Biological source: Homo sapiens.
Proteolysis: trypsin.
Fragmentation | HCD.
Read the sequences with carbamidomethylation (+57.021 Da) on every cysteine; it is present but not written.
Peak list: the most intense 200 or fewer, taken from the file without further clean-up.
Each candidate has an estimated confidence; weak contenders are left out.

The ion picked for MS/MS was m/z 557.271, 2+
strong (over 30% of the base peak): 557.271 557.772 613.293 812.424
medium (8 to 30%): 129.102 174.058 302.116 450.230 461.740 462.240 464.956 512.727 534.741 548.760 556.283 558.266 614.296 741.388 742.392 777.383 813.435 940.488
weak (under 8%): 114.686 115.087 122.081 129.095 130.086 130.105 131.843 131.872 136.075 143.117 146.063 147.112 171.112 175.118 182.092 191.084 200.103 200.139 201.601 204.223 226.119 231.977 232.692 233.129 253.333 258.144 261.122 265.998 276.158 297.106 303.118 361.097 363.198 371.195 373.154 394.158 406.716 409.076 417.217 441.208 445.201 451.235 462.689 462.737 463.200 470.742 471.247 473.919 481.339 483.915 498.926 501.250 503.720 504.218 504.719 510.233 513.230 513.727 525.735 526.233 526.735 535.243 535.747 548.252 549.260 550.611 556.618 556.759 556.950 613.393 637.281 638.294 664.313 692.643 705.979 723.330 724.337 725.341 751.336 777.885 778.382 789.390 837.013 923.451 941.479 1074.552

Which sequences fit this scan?
1) (ac)-MQAKYSSTR (confidence 99%)

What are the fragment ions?
mz,ion
557.271,p²⁺
557.772,p²⁺+i
613.293,y5
812.424,y7
302.116,b2
741.388,y6
450.230,y4
174.058,b1
461.740,y8-H2O²⁺
614.296,y5+i
548.760,p-NH3²⁺
742.392,y6+i
940.488,y8
373.154,b3
470.742,y8²⁺
146.063,a1
175.118,y1
136.075,Y immonium
406.716,y7²⁺
471.247,y8²⁺+i
200.139,internal AK
549.260,p-NH3²⁺+i
303.118,b2+i
363.198,y3
371.195,y6²⁺
923.451,y8-NH3
664.313,b5
451.235,y4+i
751.336,b6
501.250,b4
200.103,internal QA

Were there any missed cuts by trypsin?
1, namely after K4.

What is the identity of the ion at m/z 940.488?
That peak, m/z 940.488, is y8: the last 8 residues (QAKYSSTR), charge 1+.

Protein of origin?
C-type lectin domain family 1 member A (CLEC1A, Q8NC01), residues 1 to 9.

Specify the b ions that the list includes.
b1, b2, b3, b4, b5 and b6.